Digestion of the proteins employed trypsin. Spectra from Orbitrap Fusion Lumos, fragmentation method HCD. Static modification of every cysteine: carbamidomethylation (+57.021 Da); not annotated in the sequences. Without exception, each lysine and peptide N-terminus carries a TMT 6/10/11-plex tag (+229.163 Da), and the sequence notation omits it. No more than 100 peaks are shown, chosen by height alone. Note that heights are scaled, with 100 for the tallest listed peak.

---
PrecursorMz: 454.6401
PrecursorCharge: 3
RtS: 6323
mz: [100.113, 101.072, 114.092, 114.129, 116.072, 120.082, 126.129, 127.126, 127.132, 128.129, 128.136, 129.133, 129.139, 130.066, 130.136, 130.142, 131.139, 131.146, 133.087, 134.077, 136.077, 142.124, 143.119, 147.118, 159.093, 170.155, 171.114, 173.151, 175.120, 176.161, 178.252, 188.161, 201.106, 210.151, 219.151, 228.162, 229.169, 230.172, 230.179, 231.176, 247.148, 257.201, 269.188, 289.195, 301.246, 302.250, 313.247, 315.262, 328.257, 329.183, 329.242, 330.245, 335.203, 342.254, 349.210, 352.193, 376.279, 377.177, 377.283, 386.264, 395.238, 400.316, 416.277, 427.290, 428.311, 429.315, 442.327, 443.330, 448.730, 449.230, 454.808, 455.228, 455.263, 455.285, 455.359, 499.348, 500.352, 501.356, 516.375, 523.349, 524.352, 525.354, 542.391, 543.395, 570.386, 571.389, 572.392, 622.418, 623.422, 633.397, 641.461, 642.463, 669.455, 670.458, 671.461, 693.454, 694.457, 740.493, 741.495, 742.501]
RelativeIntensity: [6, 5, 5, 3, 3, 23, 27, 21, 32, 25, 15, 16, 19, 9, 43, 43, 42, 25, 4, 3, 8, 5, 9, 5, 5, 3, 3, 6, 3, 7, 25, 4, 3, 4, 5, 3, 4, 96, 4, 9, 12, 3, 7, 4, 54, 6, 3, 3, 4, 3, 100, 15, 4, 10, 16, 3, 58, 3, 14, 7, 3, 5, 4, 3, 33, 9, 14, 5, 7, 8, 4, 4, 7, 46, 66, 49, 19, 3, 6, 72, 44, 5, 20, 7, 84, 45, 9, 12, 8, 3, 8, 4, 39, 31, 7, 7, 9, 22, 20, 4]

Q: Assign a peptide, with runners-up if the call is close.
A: VLGAVAVFK
Estimated probability: 0.99
Could also be: nothing close

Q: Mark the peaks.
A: y1 at 376.28, y2 at 523.35, y3 at 622.42, y4 at 693.45, b1 at 329.24, b2 at 442.33, b3 at 499.35, b4 at 570.39, b5 at 669.46, b6 at 740.49, a1 at 301.25, a4 at 542.39, a5 at 641.46, int LG-CO at 143.12, int LG at 171.11, int VF-CO at 219.15, int VF at 247.15, imm F at 120.08, intact tag at 230.17, tag reporter at 126.13, tag reporter at 127.13, tag reporter at 127.13, tag reporter at 128.13, tag reporter at 128.14, tag reporter at 129.13, tag reporter at 129.14, tag reporter at 130.14, tag reporter at 130.14, tag reporter at 131.14, tag reporter at 131.15, intact tag iso1 at 231.18, a1 iso1 at 302.25, b1 iso1 at 330.25, y1 iso1 at 377.28, b2 iso1 at 443.33, b3 iso1 at 500.35, b3 iso2 at 501.36, y2 iso1 at 524.35, y2 iso2 at 525.35, a4 iso1 at 543.40, b4 iso1 at 571.39, b4 iso2 at 572.39, y3 iso1 at 623.42, a5 iso1 at 642.46, b5 iso1 at 670.46, b5 iso2 at 671.46, b6 iso1 at 741.50, b6 iso2 at 742.50